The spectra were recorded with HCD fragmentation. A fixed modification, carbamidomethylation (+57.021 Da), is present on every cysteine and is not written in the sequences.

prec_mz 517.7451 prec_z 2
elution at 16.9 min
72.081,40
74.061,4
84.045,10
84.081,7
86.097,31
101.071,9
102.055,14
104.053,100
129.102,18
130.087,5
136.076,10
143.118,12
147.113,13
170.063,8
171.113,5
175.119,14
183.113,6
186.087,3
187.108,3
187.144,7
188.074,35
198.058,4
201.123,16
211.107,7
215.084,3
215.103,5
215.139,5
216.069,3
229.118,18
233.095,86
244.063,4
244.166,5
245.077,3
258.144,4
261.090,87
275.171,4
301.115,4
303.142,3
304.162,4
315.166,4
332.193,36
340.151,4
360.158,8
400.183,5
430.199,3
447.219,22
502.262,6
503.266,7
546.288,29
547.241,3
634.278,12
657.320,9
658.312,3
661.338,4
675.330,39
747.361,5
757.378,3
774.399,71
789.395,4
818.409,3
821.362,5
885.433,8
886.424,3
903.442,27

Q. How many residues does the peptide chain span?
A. Its length is 9 residues.

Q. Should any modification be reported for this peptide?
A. No modifications to list.

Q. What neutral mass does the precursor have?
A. 1033.476 Da, found by subtracting 1.00728 from the m/z and multiplying the difference by 2.

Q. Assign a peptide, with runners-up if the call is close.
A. MEVEVDGQK
Est. probability: 99%

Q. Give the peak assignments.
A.
- 104.053: immonium M
- 261.090: b2
- 233.095: a2
- 774.399: y7
- 72.081: immonium V
- 675.330: y6
- 332.193: y3
- 546.288: y5
- 903.442: y8
- 447.219: y4
- 229.118: EV internal
- 129.102: y1-H2O
- 201.123: EV-CO internal
- 102.055: immonium E
- 147.113: y1
- 84.045: immonium E-H2O
- 657.320: y6-H2O
- 101.071: immonium Q
- 885.433: y8-H2O
- 360.158: b3
- 84.081: immonium K-NH3
- 211.107: EV-H2O internal
- 130.087: y1-NH3
- 400.183: VDGQ internal
- 215.103: VD internal
- 301.115: DGQ internal
- 258.144: y2-NH3
- 315.166: y3-NH3
- 275.171: y2
- 757.378: y7-NH3
- 186.087: GQ internal
- 187.108: VD-CO internal

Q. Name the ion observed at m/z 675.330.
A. At m/z 675.330 the ion is y6, which denotes the last 6 residues (EVDGQK), charge 1+.

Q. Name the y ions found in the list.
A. y1, y2, y3, y4, y5, y6, y7 and y8.

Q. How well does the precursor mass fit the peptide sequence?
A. +0.6 ppm, based on a calculated m/z of 517.7448.

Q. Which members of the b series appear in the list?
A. b2 and b3.